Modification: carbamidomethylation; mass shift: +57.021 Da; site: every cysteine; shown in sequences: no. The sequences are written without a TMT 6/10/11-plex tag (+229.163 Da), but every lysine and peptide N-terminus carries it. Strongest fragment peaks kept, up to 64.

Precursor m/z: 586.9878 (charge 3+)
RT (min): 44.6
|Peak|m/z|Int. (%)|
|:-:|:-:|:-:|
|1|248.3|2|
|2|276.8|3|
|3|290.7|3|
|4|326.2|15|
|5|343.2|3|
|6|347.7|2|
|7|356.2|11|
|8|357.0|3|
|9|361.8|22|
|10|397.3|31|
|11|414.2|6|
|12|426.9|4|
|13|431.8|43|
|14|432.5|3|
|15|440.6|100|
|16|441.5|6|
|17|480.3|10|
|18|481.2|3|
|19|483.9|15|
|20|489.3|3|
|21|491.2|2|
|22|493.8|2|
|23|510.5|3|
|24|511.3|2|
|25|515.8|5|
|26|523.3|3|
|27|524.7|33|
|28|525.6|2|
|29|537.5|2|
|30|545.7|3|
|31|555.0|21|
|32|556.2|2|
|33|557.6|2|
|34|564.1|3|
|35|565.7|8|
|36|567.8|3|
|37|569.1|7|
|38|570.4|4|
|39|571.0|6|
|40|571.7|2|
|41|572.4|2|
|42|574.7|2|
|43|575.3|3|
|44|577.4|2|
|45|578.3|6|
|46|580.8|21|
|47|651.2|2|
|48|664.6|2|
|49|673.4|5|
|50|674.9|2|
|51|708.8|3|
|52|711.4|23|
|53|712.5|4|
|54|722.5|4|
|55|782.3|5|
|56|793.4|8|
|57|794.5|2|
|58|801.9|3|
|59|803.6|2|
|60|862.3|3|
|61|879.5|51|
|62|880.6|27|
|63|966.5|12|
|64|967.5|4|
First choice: GHGVAAASPAPAEAPAR - 0.99
Modified residues: only the fixed ones
Chemical formula: C73[13C]4H124N23[15N]O23
Calculated monoisotopic mass: 1757.9376 Da
Mass error: +2.3 ppm
Matched intensity: 68%
Bond coverage: 8 of 16
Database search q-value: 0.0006
Observed mass: 1757.942 Da
Cleavage: one end was not made by the enzyme
Residues whose order the peaks leave open: G1-A5, P11-E13, P15-R17
What each peak is:
| m/z | ion |
|---|---|
| 326.2 | b5(2+) or y3-NH3 |
| 343.2 | y3 |
| 356.2 | y7(2+) |
| 361.8 | b6(2+) |
| 397.3 | b7(2+) |
| 414.2 | y4 |
| 440.6 | b8(2+) or y9(2+) |
| 480.3 | b9-H2O(2+) |
| 483.9 | y10(2+) |
| 489.3 | b9(2+) |
| 524.7 | b10(2+) |
| 555.0 | y12(2+) |
| 673.4 | b13(2+) |
| 711.4 | y7 |
| 712.5 | y7+i |
| 722.5 | b6 |
| 793.4 | b7 or b16(2+) |
| 879.5 | y9 |
| 880.6 | y9+i |
| 966.5 | y10 |
| 967.5 | y10+i |

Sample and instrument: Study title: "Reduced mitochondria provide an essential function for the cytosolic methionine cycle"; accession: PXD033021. Origin (species): Paratrimastix pyriformis. The sample: material: cells; tmt channels: differential centrifugation subcellular fractions (LOPIT). Cleavage enzyme: trypsin. For these measurements the instrument was Orbitrap Fusion and fragmentation was done by CID. MS2 resolution: low (0.5 m/z tolerance).